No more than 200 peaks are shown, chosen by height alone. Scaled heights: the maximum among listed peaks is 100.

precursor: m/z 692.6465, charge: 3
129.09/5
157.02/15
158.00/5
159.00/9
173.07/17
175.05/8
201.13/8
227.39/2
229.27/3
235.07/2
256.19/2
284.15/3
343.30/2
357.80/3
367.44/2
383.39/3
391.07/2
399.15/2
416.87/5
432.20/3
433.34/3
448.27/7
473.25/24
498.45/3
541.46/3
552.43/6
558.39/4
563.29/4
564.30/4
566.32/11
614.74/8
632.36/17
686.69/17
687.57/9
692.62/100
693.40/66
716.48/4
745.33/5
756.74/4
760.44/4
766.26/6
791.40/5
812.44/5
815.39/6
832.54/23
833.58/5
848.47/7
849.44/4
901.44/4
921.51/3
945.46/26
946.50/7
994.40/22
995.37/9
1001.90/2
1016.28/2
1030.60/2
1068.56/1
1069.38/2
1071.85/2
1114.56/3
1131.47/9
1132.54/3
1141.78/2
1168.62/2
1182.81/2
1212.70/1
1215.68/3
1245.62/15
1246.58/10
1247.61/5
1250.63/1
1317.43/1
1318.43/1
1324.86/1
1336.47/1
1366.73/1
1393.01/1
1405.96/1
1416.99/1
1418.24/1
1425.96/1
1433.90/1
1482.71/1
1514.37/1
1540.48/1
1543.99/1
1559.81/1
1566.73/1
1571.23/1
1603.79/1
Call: ESRDYDLDHPGEVDSVSR
Posterior probability: 99%
Calculated monoisotopic mass: 2074.9192 Da | Matched intensity: 32% | Backbone bonds with an ion: 8 of 17 | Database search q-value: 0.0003 | Taxon: Mus musculus | Residues the ladder does not order: E1-D6, L7-D8, E12-V13, S15-S17
Identified fragments:
- y1-H2O, 157.02
- y1, 175.05
- y3-H2O, 343.30
- y4, 448.27
- y9^2, 473.25
- y5, 563.29
- b9^2, 566.32
- b10^2, 614.74
- precursor-H2O^3, 686.69
- b6, 766.26
- y7, 791.40
- y8, 848.47
- y16-H2O^2, 921.51
- y9, 945.46
- y9 M+1, 946.50
- b8, 994.40
- b8 M+1, 995.37
- b9, 1131.47
- b9 M+1, 1132.54

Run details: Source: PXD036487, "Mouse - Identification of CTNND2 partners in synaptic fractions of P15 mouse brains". organism=Mus musculus. Sample conditions: strain: Swiss; material: brain synaptic membrane fraction; time: postnatal day 15. Peptides were produced with trypsin as the protease. Acquisition: HCD on Orbitrap Fusion. Fragment tolerance: 0.5 m/z.